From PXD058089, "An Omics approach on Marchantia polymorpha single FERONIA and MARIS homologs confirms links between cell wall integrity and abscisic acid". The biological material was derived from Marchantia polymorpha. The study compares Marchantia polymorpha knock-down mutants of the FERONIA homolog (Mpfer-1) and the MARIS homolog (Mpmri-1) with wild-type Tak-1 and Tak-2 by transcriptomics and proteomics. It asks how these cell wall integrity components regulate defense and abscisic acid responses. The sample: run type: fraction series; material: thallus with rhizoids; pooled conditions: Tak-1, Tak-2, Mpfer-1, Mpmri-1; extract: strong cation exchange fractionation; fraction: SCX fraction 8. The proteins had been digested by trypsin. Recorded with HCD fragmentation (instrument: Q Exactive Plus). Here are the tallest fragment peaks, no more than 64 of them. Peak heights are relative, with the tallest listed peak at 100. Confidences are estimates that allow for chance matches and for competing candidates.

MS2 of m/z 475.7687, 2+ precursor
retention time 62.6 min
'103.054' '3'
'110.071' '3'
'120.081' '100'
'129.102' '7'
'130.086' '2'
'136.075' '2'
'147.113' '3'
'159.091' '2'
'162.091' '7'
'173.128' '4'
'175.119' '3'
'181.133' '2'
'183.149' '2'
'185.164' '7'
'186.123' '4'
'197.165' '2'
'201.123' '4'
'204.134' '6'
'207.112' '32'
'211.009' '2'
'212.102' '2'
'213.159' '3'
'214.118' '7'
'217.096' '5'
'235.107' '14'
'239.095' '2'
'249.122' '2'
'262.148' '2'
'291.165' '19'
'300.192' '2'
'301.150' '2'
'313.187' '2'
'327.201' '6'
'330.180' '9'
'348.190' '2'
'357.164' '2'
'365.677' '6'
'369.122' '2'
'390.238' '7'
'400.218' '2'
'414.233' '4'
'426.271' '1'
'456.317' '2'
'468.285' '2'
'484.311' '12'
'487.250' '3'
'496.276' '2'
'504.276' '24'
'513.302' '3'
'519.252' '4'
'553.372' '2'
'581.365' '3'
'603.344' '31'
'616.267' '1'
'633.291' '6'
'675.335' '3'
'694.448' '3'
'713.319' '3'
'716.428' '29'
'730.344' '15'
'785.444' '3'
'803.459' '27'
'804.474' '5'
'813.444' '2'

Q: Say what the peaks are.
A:
y1 +K	147.113
y2 +G	204.134
y3 +S	291.165
y5 +NV	504.276
y6 +V	603.344
y7 +L	716.428
y8 +S	803.459
b2 +FS	235.107
b3 +L	348.190
y1-H2O	129.102
y1-NH3	130.086
y2-H2O	186.123
y5-NH3	487.250
y8-H2O	785.444
b2-H2O	217.096
b3-H2O	330.180
a2	207.112
internal SL-CO	173.128
internal LV-CO	185.164
internal SL	201.123
internal LV	213.159
internal VN	214.118
internal SLV	300.192
internal NVS	301.150
internal VNV	313.187
internal LVN	327.201
internal VNVS	400.218
internal SLVN	414.233
internal LVNV	426.271
imm(F)	120.081

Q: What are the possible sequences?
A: FSLVNVSGK, 99%
Likely interfering peptide: KIEIPLPNEQSR, charge 3, m/z 475.27; its peaks: y1 175.119, y2 262.148, b4 484.311, y4 519.252, b5 581.365, y5 633.291, b6 694.448, y6 730.344